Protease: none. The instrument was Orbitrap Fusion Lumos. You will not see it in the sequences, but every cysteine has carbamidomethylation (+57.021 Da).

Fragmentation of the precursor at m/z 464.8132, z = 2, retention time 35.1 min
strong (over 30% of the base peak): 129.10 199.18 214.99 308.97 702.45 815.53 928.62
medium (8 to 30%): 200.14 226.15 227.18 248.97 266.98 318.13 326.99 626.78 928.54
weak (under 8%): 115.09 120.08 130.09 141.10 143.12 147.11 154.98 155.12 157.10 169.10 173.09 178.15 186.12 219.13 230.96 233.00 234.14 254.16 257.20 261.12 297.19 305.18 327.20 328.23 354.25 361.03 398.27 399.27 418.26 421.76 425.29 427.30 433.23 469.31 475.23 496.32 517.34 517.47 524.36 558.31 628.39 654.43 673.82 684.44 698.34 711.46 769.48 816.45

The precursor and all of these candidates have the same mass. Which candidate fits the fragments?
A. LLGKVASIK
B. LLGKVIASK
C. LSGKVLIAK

B, namely LLGKVIASK. Ion types: b and y; matched: 6 for A, 8 for B and 2 for C.

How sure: 99%
Ions assigned: y(1)+ = 147.11, y(2)+ = 234.14, y(3)+ = 305.18, y(4)+ = 418.26, y(5)+ = 517.34, y(7)+ = 702.45, y(8)+ = 815.53, b(2)+ = 227.18, y(1)-H2O+ = 129.10, y(1)-NH3+ = 130.09, y(7)-H2O+ = 684.44, y(8)-H2O++ = 399.27, a(2)+ = 199.18, p+ = 928.62, LGKV internal = 398.27